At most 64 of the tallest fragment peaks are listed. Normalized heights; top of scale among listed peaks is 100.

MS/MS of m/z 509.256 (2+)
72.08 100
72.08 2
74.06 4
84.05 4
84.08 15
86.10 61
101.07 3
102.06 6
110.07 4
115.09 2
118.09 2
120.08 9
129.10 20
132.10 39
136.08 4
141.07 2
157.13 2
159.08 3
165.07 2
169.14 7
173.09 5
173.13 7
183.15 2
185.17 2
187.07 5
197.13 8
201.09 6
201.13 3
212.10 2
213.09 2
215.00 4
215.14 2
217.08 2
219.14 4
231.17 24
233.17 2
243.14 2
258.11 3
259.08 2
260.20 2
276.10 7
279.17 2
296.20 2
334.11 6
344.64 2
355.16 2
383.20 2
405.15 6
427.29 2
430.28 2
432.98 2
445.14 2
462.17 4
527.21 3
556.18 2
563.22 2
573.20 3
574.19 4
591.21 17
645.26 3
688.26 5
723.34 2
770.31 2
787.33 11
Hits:
#1 GEM(ox)QEPVVL (prob. 99%)
Modified residues: oxidation on M3
Formula: C43H72N10O16S
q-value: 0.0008
Protein match: Exostosin-like 3 (EXTL3, O43909)
Species: Homo sapiens
Neutral mass: 1016.497 Da
Fragment matches: 132.10 [y1] | 231.17 [y2] | 427.29 [y4] | 187.07 [b2] | 334.11 [b3] | 462.17 [b4] | 591.21 [b5] | 688.26 [b6] | 787.33 [b7] | 445.14 [b4-NH3] | 527.21 [b5-CH4SO] | 573.20 [b5-H2O] | 574.19 [b5-NH3] | 723.34 [b7-CH4SO] | 770.31 [b7-NH3] | 159.08 [a2] | 563.22 [a5] | 169.14 [internal PV-CO] | 197.13 [internal PV] | 258.11 [internal QE] | 276.10 [internal M(ox)Q] | 296.20 [internal PVV] | 355.16 [internal QEP] | 405.15 [internal EM(ox)Q] | 72.08 [imm V] | 84.05 [imm E-H2O] | 86.10 [imm L/I] | 101.07 [imm Q] | 102.06 [imm E]

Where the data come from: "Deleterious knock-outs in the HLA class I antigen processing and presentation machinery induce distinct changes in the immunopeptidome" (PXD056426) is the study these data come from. The origin of the sample is Homo sapiens. Sample conditions: strain: HAP1; material: cultured cells; extract: HLA class I immunopeptides (W6/32 immunoprecipitation). Digestion: none; peptides measured without protease treatment. The spectra come from Q Exactive HF, and fragmentation was by HCD.